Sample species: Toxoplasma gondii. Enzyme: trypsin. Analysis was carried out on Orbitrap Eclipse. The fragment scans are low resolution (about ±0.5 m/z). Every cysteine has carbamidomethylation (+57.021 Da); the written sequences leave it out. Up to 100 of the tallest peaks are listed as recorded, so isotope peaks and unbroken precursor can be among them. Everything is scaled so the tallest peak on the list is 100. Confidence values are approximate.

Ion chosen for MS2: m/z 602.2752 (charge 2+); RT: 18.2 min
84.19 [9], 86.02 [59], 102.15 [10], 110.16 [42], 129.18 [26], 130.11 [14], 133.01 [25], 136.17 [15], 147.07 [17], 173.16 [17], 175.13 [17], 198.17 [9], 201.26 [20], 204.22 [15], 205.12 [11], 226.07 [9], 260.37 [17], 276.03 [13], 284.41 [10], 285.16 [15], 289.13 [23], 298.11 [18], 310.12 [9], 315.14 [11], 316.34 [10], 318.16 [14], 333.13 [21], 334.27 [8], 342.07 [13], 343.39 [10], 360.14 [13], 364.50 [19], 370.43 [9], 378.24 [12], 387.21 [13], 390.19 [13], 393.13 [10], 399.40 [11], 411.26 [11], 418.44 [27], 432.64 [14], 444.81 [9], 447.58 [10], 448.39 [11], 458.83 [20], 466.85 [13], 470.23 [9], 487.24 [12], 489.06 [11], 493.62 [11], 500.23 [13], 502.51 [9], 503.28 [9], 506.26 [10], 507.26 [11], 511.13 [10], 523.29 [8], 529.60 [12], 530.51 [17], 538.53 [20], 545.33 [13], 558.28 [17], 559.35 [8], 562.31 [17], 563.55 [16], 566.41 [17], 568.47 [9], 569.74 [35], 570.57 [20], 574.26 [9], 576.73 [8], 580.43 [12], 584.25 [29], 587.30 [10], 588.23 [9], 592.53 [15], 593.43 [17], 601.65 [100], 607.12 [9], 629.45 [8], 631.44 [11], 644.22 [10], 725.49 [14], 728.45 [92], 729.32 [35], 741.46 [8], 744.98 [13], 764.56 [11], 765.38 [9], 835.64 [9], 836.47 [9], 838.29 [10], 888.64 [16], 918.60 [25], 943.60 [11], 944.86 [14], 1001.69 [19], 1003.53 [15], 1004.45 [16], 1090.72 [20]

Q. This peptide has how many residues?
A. The peptide has 11 residues.

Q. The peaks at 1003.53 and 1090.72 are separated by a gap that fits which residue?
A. The interval measures 87.19 and matches serine (S), residue mass 87.03.

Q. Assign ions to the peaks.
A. y1+ +R at 175.13 | y3+ +GG at 289.13 | y4+ +E at 418.44 | y6+ +NV at 631.44 | y7+ +P at 728.45 | y8+ +C at 888.64 | y9+ +D at 1003.53 | y9++ at 502.51 | y10+ +S at 1090.72 | b2+ +LS at 201.26 | a2+ at 173.16 | precursor-H2O++ at 593.43 | y7+ isotope at 729.32

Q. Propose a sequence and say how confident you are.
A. LSDCPNVEGGR
Confidence: 99%

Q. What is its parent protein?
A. Gamma-soluble NSF attachment protein (TGME49_320690, A0A125YXF8), residues 362 to 372.

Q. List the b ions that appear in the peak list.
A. b2.

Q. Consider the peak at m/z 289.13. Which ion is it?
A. The ion at m/z 289.13 is y3+, corresponding to the last 3 residues (GGR), charge 1+.

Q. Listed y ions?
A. y1, y3, y4, y6, y7, y8, y9 and y10.